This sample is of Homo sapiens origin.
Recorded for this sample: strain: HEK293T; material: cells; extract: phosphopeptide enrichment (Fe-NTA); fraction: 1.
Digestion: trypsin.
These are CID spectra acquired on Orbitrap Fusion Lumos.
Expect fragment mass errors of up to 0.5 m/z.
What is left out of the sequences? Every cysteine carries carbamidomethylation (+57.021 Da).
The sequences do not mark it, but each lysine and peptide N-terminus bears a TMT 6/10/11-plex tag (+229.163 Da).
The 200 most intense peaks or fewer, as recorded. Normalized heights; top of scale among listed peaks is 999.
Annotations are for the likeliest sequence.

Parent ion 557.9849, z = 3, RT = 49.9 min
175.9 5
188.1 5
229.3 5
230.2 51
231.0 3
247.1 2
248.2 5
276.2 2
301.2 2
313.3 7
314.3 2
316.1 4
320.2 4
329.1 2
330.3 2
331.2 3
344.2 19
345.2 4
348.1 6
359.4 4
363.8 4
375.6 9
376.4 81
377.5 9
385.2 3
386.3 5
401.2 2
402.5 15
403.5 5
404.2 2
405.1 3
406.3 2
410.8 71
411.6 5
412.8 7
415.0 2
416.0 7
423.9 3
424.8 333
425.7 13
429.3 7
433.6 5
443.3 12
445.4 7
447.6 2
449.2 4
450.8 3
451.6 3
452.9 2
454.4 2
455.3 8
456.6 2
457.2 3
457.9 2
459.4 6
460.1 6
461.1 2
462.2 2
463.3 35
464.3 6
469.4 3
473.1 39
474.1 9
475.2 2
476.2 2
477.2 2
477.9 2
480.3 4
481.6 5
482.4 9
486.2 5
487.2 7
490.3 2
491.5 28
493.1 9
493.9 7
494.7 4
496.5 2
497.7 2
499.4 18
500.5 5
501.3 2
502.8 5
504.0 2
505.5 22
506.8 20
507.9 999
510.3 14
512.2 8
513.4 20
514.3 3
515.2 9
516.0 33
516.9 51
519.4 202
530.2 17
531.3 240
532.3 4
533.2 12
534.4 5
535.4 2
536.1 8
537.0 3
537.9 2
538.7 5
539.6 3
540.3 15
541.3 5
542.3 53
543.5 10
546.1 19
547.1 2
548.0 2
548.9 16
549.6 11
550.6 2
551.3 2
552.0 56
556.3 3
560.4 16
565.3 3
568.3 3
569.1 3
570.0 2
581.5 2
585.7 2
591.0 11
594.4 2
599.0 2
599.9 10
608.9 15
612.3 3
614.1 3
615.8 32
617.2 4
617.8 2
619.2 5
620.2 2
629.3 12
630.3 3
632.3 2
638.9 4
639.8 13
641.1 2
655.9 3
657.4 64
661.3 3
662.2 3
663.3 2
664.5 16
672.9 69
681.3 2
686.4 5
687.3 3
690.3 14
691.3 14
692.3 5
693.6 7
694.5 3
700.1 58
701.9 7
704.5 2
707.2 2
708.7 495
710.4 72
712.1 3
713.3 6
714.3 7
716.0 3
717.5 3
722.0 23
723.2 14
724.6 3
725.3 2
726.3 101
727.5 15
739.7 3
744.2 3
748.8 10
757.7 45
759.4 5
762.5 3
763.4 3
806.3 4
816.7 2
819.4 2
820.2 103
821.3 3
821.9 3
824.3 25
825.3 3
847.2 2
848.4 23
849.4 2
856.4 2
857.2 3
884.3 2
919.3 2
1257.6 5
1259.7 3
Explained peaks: 376.4 [y1] | 377.5 [y1 iso1] | 424.8 [b3(2+)] | 491.5 [b2] | 507.9 [b5-H3PO4(2+)] | 552.0 [precursor-H2O(3+)] | 615.8 [y7-H3PO4(2+)] | 710.4 [y4-NH3] | 726.3 [y5-H3PO4] | 824.3 [y5] | 825.3 [y5 iso1] | 848.4 [b3] | 849.4 [b3 iso1]
Candidate: NFKPS[Phospho]PSK (prob. 95%)
Modified residues: phosphorylation on S5; Elemental formula: C65[13C]12H126N14[15N]3O21P; Monoisotopic mass: 1670.9365 Da; Precursor mass error: -2.2 ppm; Intensity explained: 41%; Bond coverage: 3 of 7; Species: Homo sapiens; Neutral mass: 1670.933 Da; Order not fixed by the main ion series: N1-F2, P4-S7